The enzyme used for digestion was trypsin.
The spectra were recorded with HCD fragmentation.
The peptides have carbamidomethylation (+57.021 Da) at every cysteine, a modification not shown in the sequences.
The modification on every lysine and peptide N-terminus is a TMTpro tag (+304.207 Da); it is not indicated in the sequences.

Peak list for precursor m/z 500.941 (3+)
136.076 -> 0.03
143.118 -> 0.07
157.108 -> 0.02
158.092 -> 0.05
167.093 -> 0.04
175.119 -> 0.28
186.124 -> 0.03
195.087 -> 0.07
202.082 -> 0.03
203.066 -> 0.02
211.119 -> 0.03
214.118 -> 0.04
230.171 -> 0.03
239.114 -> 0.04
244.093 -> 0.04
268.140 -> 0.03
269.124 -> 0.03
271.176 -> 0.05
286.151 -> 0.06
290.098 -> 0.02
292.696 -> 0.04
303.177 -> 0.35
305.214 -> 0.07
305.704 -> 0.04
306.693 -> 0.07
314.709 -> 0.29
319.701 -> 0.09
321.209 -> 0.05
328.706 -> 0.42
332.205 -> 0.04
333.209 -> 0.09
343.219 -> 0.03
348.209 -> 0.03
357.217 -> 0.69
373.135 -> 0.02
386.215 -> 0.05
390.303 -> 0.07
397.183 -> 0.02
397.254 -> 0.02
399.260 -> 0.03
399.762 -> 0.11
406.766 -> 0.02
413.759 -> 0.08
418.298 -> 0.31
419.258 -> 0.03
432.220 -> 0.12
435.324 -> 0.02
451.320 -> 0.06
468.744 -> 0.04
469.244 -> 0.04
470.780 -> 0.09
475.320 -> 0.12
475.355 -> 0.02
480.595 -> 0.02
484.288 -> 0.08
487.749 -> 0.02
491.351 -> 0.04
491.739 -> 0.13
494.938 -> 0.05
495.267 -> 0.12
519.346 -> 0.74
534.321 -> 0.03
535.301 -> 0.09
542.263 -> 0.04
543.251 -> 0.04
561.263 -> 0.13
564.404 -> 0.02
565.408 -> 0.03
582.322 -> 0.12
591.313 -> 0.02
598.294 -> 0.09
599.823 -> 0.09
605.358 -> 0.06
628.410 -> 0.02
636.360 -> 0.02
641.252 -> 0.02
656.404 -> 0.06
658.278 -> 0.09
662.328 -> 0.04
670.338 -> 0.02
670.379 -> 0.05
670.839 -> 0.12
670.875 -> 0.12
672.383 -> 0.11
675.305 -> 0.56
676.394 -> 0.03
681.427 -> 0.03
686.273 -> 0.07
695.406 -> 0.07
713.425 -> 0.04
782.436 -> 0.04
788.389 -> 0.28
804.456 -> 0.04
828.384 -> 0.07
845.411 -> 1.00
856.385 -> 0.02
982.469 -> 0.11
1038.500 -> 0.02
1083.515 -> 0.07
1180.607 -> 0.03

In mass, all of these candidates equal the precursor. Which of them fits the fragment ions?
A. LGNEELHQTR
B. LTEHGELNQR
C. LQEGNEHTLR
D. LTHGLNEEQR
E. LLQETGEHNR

D, namely LTHGLNEEQR. Looking at matched b and y ions, we get 5 for A, 9 for B, 4 for C, 21 for D and 4 for E.

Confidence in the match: confident
Marked peaks: 175.119: y1, 303.177: y2, 432.220: y3, 561.263: y4, 675.305: y5, 788.389: y6, 845.411: y7, 982.469: y8, 491.739: y8(2+), 1083.515: y9, 542.263: y9(2+), 418.298: b1, 519.346: b2, 656.404: b3, 328.706: b3(2+), 713.425: b4, 357.217: b4(2+), 413.759: b5(2+), 470.780: b6(2+), 535.301: b7(2+), 599.823: b8(2+), 157.108: y1-H2O, 158.092: y1-NH3, 286.151: y2-NH3, 543.251: y4-H2O, 658.278: y5-NH3, 828.384: y7-NH3, 319.701: b3-H2O(2+), 348.209: b4-H2O(2+), 591.313: b8-NH3(2+), 390.303: a1, 491.351: a2, 628.410: a3, 494.938: prec-H2O(3+), 495.267: prec-NH3(3+), 167.093: internal HG-CO, 195.087: internal HG, 211.119: internal TH-CO, 239.114: internal TH, 244.093: internal NE, 373.135: internal NEE, 305.214: whole tag